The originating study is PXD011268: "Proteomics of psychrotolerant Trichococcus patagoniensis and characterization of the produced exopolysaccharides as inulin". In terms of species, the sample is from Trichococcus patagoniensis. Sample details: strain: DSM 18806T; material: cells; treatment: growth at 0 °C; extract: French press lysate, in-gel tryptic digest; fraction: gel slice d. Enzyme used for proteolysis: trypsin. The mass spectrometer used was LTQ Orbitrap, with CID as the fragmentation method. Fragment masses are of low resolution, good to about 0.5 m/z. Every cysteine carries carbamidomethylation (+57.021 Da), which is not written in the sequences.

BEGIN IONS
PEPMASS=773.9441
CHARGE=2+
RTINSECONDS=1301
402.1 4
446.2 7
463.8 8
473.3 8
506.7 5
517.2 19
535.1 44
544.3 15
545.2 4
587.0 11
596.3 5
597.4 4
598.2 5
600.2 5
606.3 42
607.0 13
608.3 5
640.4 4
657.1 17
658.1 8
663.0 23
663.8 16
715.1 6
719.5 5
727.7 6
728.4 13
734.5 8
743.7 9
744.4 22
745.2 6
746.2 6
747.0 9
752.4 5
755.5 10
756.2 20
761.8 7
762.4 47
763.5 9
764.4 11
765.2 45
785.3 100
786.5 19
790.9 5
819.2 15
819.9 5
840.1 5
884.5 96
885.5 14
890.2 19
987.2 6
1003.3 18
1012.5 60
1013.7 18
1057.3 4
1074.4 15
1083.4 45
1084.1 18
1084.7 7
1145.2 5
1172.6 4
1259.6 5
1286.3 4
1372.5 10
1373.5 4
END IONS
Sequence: GYDKAKVGALAANIR
Estimated confidence: 0.99
Calculated monoisotopic mass: 1545.8627 Da
Mass error: +7.1 ppm
Matched intensity: 76%
Bond coverage: 12 of 14
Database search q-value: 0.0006
Species: Trichococcus patagoniensis
Assigned peaks: y3 402.1 | y4 473.3 | y5 544.3 | y6 657.1 | y7 728.4 | y8 785.3 | y9 884.5 | y10 1012.5 | y10++ 506.7 | y11 1083.4 | y12++ 606.3 | b5 535.1 | b6 663.0 | b7 762.4 | b8 819.2 | b9 890.2 | b10 1003.3 | b11 1074.4 | b13 1259.6 | b14 1372.5 | y6-NH3 640.4 | b5-H2O 517.2 | b7-H2O 744.4 | precursor-H2O++ 765.2 | y5 isotope 545.2 | y6 isotope 658.1 | b7 isotope 763.5 | y8 isotope 786.5 | y9 isotope 885.5 | y10 isotope 1013.7 | b14 isotope 1373.5